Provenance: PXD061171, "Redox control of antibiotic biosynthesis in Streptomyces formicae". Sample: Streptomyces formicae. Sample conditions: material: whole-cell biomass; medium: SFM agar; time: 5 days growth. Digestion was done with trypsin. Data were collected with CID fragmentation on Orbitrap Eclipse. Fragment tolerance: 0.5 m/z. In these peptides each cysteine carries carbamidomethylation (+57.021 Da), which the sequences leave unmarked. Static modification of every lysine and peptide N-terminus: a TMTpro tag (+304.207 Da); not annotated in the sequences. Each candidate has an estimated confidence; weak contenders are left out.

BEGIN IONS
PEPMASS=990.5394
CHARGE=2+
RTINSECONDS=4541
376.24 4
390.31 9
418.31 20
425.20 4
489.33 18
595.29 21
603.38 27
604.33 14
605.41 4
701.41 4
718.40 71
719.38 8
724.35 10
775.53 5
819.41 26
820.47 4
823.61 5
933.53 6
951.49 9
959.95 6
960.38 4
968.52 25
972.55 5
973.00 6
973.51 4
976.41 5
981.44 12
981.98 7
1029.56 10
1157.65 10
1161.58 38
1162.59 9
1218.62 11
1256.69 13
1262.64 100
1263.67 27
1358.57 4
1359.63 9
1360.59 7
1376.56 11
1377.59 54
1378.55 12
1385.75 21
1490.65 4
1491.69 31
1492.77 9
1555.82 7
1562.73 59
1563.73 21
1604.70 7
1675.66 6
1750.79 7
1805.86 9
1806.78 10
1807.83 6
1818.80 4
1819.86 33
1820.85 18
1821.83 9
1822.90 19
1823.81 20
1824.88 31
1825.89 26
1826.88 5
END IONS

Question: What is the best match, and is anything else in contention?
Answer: IANDTPIQVEGLYSR
Reliability: 99%

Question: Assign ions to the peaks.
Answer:
- 390.31: a1
- 418.31: b1
- 425.20: y3
- 489.33: b2
- 595.29: y5
- 603.38: b3
- 604.33: b3 iso1
- 701.41: b4-17
- 718.40: b4
- 719.38: b4 iso1
- 724.35: y6
- 819.41: b5
- 820.47: b5 iso1
- 933.53: y8-18
- 951.49: y8
- 981.44: precursor-18^2
- 1029.56: b7
- 1157.65: b8
- 1161.58: y10
- 1162.59: y10 iso1
- 1256.69: b9
- 1262.64: y11
- 1263.67: y11 iso1
- 1359.63: y12-18
- 1377.59: y12
- 1378.55: y12 iso1
- 1385.75: b10
- 1491.69: y13
- 1492.77: y13 iso1
- 1555.82: b12
- 1562.73: y14
- 1563.73: y14 iso1
- 1805.86: b14
- 1806.78: b14 iso1

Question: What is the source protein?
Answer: DUF3367 domain-containing protein (KY5_2492, A0A291Q6U7), residues 579 to 593.

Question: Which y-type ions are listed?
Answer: y3, y5, y6, y8, y10, y11, y12, y13 and y14.

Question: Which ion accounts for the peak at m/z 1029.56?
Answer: m/z 1029.56: b7, the first 7 residues (IANDTPI), charge 1+.